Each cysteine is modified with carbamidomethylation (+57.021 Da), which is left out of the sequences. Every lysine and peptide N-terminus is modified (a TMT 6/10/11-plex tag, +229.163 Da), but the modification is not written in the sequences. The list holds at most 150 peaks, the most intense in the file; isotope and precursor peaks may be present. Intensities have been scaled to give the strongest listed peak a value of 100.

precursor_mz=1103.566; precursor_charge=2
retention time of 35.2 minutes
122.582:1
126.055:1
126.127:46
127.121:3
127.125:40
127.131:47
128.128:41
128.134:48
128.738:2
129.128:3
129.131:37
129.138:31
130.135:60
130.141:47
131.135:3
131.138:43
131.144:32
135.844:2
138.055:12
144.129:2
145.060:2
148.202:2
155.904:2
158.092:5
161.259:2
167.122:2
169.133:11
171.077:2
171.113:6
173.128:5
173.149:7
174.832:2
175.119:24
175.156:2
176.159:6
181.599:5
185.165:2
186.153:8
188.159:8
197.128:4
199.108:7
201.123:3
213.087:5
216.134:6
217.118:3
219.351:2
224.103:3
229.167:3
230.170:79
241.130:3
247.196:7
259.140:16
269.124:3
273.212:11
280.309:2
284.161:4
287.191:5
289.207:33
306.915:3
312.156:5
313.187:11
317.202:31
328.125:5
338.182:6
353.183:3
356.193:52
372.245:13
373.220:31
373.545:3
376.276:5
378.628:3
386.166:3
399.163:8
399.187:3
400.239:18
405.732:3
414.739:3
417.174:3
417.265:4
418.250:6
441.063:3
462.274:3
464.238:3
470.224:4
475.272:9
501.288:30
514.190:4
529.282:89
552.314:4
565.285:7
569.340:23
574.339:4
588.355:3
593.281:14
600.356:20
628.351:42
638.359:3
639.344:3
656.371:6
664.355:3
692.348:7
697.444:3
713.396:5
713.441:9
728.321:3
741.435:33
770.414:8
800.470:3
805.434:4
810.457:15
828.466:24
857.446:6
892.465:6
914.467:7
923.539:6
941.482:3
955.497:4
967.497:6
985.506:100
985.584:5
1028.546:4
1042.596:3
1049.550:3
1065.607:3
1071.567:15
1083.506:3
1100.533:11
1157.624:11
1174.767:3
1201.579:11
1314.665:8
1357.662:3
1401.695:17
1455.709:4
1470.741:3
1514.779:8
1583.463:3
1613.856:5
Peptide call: SM[+15.9949]EVLSITDAGSGGSPVPTR
P(correct): 0.99
Mods: oxidation on M2
Chemical formula: C89[13C]4H157N24[15N]O34S
Calculated mass: 2205.1150 Da
Share of listed intensity explained: 78%
Bonds covered: 17 of 19
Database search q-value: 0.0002
Measured neutral mass: 2205.117 Da
Fragment assignments: 175.119 is y1, 373.220 is y3, 569.340 is y5, 656.371 is y6, 713.396 is y7, 770.414 is y8, 857.446 is y9, 914.467 is y10, 985.506 is y11, 1100.533 is y12, 1201.579 is y13, 1314.665 is y14, 1401.695 is y15, 1514.779 is y16, 1613.856 is y17, 317.202 is b1, 464.238 is b2, 593.281 is b3, 692.348 is b4, 805.434 is b5, 892.465 is b6, 158.092 is y1-NH3, 259.140 is y2-NH3, 356.193 is y3-NH3, 552.314 is y5-NH3, 638.359 is y6-H2O, 639.344 is y6-NH3, 967.497 is y11-H2O, 1083.506 is y12-NH3, 400.239 is b2-CH4SO, 529.282 is b3-CH4SO, 628.351 is b4-CH4SO, 741.435 is b5-CH4SO, 828.466 is b6-CH4SO, 1042.596 is b8-CH4SO, 1157.624 is b9-CH4SO, 289.207 is a1, 565.285 is a3, 664.355 is a4, 1071.567 is precursor-CH4SO²⁺, 145.060 is int GS, 169.133 is int PV-CO, 171.113 is int PT-CO, 173.128 is int LS-CO, 197.128 is int PV, 199.108 is int PT, 201.123 is int LS, 284.161 is int SPV, 230.170 is tag ion, 126.127 is reporter ion, 127.121 is reporter ion, 127.125 is reporter ion, 127.131 is reporter ion, 128.128 is reporter ion, 128.134 is reporter ion, 129.128 is reporter ion, 129.131 is reporter ion, 129.138 is reporter ion, 130.135 is reporter ion, 130.141 is reporter ion, 131.135 is reporter ion, 131.138 is reporter ion, 131.144 is reporter ion

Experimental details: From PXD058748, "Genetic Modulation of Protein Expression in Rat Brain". Species: Rattus norvegicus. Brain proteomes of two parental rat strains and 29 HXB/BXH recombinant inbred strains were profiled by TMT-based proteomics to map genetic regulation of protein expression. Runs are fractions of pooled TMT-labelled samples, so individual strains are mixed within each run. Experimental condition: material: whole brain. The peptides result from digestion with trypsin. Data were collected with HCD fragmentation on Orbitrap Fusion.